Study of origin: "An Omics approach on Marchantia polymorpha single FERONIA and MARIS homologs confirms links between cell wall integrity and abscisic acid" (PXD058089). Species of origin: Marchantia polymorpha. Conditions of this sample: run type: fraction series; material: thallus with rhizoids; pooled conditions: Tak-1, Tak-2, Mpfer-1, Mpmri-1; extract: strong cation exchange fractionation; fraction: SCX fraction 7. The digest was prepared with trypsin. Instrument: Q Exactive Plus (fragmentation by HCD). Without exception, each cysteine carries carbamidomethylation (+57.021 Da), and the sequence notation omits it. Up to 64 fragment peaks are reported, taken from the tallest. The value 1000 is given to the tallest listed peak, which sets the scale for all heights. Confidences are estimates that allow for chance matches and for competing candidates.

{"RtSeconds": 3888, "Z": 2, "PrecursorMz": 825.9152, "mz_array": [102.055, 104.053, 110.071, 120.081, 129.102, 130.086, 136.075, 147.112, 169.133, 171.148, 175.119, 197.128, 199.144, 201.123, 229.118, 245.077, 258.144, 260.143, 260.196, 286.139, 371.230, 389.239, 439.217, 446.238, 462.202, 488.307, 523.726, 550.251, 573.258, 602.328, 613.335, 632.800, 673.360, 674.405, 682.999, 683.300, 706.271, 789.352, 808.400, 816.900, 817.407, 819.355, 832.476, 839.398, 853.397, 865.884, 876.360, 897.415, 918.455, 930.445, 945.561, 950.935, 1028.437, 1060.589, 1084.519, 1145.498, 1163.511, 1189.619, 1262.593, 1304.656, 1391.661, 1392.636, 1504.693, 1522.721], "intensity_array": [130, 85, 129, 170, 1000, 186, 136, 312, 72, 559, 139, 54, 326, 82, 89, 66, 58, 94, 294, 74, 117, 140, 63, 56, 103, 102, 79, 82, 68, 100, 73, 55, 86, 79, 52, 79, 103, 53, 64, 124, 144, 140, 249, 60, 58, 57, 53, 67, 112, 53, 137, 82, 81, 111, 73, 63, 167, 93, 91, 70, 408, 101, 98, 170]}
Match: KMSDEDIGTSVVELK
Reliability: 0.99
Modifications: none | Molecular formula: C69H119N17O27S | Bonds covered: 12 of 14 | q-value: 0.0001 | Organism: Marchantia polymorpha | Observed mass: 1649.816 Da
Labelled peaks:
* 102.055 = immonium E
* 104.053 = immonium M
* 129.102 = y(1)-H2O
* 130.086 = y(1)-NH3
* 147.112 = y(1)
* 171.148 = int. VV-CO
* 199.144 = int. VV
* 201.123 = int. DI-CO
* 229.118 = int. DI
* 245.077 = int. DE
* 260.143 = b(2)
* 260.196 = y(2)
* 286.139 = int. DIG
* 371.230 = y(3)-H2O
* 389.239 = y(3)
* 462.202 = b(4)
* 488.307 = y(4)
* 523.726 = b(10)-H2O++
* 573.258 = b(11)-H2O++
* 674.405 = y(6)
* 706.271 = b(6)
* 817.407 = precursor-NH3++
* 819.355 = b(7)
* 832.476 = y(8)
* 945.561 = y(9)
* 1060.589 = y(10)
* 1189.619 = y(11)
* 1262.593 = b(12)
* 1304.656 = y(12)
* 1522.721 = y(14)